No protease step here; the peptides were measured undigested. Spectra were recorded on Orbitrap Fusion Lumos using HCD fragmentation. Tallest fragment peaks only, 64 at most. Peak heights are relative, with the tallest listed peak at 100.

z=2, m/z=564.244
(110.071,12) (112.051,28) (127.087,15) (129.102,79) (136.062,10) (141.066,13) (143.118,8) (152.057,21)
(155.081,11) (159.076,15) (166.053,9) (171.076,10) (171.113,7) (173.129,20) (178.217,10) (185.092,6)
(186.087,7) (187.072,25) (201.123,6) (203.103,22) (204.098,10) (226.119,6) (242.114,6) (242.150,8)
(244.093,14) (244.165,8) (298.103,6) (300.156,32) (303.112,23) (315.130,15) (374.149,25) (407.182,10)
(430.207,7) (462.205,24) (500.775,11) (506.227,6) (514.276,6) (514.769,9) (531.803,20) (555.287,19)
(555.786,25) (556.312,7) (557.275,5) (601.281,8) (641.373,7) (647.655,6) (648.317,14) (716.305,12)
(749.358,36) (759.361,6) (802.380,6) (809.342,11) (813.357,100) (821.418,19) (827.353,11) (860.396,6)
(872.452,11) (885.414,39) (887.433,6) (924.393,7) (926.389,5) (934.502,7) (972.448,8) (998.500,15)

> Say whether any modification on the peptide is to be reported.
Yes. Modification entry: oxidation on M10.

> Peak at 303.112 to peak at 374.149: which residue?
Between the peaks lies a gap of 71.037, matching alanine (A), for which the residue mass is 71.037.

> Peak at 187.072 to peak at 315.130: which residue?
The spacing comes out at 128.058. That corresponds to glutamine (Q), residue mass 128.059.

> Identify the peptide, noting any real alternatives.
ADQPDNIAHM(+15.99) [99%]

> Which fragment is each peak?
y1 = 166.053, y2 = 303.112, y3 = 374.149, y5 = 601.281, y6 = 716.305, y7 = 813.357, y7²⁺ = 407.182, b2 = 187.072, b3 = 315.130, y7-CH4SO = 749.358, y8-NH3 = 924.393, y8-H2O²⁺ = 462.205, b3-NH3 = 298.103, a2 = 159.076, Imm-H = 110.071

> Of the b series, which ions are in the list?
b2 and b3.

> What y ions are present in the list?
y1, y2, y3, y5, y6 and y7.